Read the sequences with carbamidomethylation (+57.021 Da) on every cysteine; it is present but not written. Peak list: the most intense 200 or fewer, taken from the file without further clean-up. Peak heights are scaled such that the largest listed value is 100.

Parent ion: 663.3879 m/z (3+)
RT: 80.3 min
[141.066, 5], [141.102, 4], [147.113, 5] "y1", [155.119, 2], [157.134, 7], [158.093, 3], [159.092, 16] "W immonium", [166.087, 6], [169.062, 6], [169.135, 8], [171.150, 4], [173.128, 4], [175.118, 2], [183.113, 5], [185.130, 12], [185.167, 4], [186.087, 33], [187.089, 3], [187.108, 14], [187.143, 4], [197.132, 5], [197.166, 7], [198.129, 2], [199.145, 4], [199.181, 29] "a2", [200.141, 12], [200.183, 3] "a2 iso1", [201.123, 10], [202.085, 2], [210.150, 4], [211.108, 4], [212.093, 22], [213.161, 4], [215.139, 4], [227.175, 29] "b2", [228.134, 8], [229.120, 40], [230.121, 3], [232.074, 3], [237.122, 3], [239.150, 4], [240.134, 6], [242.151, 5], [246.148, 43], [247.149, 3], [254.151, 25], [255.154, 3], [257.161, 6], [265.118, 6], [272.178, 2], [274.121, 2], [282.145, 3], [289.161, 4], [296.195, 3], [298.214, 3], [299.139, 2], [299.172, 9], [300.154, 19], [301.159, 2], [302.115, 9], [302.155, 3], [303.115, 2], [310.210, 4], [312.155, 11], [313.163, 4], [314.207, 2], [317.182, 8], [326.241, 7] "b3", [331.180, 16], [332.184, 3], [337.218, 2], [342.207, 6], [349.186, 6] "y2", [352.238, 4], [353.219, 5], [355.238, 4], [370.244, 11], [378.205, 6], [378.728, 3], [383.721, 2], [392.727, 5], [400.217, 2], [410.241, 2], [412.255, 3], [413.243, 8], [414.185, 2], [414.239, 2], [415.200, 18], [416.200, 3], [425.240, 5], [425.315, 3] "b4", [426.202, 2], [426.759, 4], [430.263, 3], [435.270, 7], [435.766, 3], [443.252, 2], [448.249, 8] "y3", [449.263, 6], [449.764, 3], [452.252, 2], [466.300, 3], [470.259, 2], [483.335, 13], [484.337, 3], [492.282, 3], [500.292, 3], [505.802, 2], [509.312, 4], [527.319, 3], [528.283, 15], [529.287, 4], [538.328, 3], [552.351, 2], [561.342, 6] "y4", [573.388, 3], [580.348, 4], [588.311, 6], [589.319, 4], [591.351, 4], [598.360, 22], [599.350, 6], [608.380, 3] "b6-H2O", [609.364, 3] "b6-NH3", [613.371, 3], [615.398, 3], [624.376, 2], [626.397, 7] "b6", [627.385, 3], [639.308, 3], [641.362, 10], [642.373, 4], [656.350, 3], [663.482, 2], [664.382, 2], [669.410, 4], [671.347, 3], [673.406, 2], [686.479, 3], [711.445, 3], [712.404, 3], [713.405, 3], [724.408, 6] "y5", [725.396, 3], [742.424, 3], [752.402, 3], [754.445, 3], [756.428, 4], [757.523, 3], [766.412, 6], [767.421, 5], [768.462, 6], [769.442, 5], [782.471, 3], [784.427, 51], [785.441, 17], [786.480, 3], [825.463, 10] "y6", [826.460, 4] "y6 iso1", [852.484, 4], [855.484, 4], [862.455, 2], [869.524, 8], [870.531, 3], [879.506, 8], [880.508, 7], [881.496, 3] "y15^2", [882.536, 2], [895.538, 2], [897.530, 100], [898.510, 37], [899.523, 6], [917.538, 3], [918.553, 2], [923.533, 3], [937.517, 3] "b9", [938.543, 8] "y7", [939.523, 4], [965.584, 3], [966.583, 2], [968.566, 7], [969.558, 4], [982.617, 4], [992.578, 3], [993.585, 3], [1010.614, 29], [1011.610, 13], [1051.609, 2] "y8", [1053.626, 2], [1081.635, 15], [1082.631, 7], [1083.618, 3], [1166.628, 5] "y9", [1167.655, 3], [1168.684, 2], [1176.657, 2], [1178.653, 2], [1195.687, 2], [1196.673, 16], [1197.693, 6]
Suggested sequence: ILVVSNPVDILTYIVW[Oxidation]K
Assignment confidence: 0.40
Observed mass: 1987.142 Da

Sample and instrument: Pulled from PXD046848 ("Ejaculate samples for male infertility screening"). Taxon: Homo sapiens. Sample details: material: spermatozoa; clinical group: healthy normozoospermic fertile. Proteolysis: trypsin. Instrument for these spectra: Q Exactive HF.